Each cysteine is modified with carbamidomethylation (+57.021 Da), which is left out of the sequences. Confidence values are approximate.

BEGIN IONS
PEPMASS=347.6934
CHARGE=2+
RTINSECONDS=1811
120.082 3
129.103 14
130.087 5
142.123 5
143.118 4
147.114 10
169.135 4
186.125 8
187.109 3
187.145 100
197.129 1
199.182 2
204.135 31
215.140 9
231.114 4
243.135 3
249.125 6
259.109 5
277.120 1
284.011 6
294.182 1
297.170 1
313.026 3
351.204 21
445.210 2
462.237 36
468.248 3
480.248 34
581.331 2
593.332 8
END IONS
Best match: TIEFGK [99%]
Modifications: none
Chemical formula: C32H51N7O10
Calculated monoisotopic mass: 693.3697 Da
Error: +3.6 ppm
Intensity explained: 89%
Cleavages seen: 5 of 5
Protein match: E3 SUMO-protein ligase RanBP2 (RANBP2, P49792)
Species: Homo sapiens
Precursor neutral mass: 693.372 Da
Peak annotations: 120.082 imm F; 129.103 y1-H2O; 130.087 y1-NH3; 147.114 y1; 186.125 y2-H2O; 187.109 y2-NH3; 187.145 a2; 197.129 b2-H2O; 204.135 y2; 215.140 b2; 243.135 internal IE; 249.125 internal EF-CO; 259.109 internal EF-H2O; 277.120 internal EF; 297.170 y5++; 351.204 y3; 462.237 y4-H2O; 480.248 y4; 593.332 y5

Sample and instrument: The sample was sourced from Homo sapiens. Protease for the digest: trypsin. MS/MS fragmentation: HCD.